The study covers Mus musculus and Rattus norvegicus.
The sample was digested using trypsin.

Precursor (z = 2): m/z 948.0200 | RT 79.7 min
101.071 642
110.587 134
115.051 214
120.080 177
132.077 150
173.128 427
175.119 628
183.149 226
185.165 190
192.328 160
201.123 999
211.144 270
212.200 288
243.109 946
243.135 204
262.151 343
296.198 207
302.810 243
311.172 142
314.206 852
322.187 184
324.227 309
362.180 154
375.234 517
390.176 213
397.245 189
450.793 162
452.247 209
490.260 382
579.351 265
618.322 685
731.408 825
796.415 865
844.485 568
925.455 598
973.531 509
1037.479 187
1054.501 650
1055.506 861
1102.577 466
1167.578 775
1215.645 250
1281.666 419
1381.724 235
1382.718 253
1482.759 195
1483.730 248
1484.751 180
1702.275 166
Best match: SLIVTTLLEEPFVMFR
Assignment confidence: 0.99
Modifications: none
Molecular formula: C89H143N19O24S
Calculated monoisotopic mass: 1894.0274 Da
Precursor mass error: -1.0 ppm
Explained intensity: 38%
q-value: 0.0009
Neutral mass: 1894.025 Da
Marked peaks: 201.123 is b2; 796.415 is y6; 314.206 is b3; 1167.578 is y9; 1054.501 is y8; 175.119 is y1; 925.455 is y7; 173.128 is a2; 1382.718 is y11 13C; 1381.724 is y11; 296.198 is b3-H2O; 1482.759 is y12; 1037.479 is y8-NH3; 322.187 is y2; 120.080 is immonium F